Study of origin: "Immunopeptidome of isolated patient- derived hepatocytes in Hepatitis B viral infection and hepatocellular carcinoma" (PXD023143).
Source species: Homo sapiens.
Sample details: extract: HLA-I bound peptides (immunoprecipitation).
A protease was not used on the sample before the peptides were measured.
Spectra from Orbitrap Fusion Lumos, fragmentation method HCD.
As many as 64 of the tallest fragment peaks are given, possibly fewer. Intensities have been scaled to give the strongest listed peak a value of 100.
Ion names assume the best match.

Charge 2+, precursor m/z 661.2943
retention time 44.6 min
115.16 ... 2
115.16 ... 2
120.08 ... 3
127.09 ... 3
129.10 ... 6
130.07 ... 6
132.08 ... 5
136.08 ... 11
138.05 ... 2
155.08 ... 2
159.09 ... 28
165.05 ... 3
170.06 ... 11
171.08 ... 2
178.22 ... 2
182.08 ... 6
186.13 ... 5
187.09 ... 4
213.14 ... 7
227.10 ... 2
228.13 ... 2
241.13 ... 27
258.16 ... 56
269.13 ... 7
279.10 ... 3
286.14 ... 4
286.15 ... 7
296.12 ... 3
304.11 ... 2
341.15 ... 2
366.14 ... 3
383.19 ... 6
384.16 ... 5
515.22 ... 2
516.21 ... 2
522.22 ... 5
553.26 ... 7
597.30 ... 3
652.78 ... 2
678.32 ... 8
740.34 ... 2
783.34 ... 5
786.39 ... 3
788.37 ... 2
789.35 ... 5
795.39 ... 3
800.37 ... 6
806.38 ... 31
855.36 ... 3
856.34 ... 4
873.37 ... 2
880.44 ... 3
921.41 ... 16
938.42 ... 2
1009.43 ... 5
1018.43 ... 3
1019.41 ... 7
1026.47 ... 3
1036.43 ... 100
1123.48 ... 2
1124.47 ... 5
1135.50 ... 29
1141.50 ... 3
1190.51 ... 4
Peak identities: 182.08 -> y1 +Y; 296.12 -> y2 +N; 522.22 -> y4 +PE; 678.32 -> y5 +R; 806.38 -> y6 +Q; 921.41 -> y7 +D; 1036.43 -> y8 +D; 1135.50 -> y9 +V; 286.15 -> b2 +WV; 516.21 -> b4 +DD; 800.37 -> b6 +QR; 1026.47 -> b8 +PE; 279.10 -> y2-NH3; 788.37 -> y6-H2O; 789.35 -> y6-NH3; 1018.43 -> y8-H2O; 1019.41 -> y8-NH3; 783.34 -> b6-NH3; 1009.43 -> b8-NH3; 1123.48 -> b9-NH3; 258.16 -> a2; 652.78 -> parent-NH3 2+; 227.10 -> internal-PE; 341.15 -> internal-PEN; 515.22 -> internal-DDQR; 136.08 -> imm(Y); 159.09 -> imm(W)
Putative peptide: WVDDQRPENY, confident
Mods: none; Chemical formula: C58H80N16O20; Theoretical neutral mass: 1320.5735 Da; Error: +0.4 ppm; Matched intensity: 68%; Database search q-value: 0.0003; Organism: Homo sapiens; Neutral mass: 1320.574 Da; Order taken from the database: P7-E8